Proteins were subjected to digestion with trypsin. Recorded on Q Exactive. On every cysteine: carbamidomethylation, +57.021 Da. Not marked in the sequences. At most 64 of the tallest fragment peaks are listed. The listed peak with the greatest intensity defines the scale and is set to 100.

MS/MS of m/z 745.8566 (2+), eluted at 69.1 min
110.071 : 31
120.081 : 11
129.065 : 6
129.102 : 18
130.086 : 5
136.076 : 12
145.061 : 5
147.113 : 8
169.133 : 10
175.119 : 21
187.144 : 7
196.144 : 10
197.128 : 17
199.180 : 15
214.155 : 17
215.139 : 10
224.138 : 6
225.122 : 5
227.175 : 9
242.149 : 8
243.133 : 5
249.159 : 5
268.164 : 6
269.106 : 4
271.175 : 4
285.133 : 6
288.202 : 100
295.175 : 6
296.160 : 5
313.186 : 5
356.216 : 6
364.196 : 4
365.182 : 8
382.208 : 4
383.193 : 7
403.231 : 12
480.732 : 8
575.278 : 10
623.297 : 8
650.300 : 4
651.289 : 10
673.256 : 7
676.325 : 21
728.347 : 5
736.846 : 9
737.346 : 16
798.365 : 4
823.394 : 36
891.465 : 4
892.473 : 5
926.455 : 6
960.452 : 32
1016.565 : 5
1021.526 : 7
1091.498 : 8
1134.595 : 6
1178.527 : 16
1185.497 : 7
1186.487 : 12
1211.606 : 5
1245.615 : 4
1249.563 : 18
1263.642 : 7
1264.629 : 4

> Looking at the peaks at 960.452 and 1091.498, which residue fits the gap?
Peak-to-peak difference 131.046; matches methionine (M), residue mass 131.040.

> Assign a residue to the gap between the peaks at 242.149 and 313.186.
Peak-to-peak difference 71.037; matches alanine (A), residue mass 71.037.

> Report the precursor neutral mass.
1489.699 Da, which is the difference m/z − 1.00728 multiplied by 2.

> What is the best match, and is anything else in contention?
1. QLASMHFTGDDIR (prob. 99%)

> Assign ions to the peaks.
175.12 y1
288.20 y2
403.23 y3
575.28 y5
676.33 y6
823.39 y7
960.45 y8
480.73 y8++
1091.50 y9
1178.53 y10
1249.56 y11
242.15 b2
313.19 b3
271.18 y2-NH3
224.14 b2-H2O
225.12 b2-NH3
295.18 b3-H2O
296.16 b3-NH3
382.21 b4-H2O
383.19 b4-NH3
650.30 b6-H2O
651.29 b6-NH3
798.37 b7-NH3
1185.50 b11-H2O
1186.49 b11-NH3
214.16 a2
736.85 parent-H2O++
737.35 parent-NH3++
269.11 int(MH)
285.13 int(HF)
110.07 imm(H)
120.08 imm(F)

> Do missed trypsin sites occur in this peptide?
No missed sites.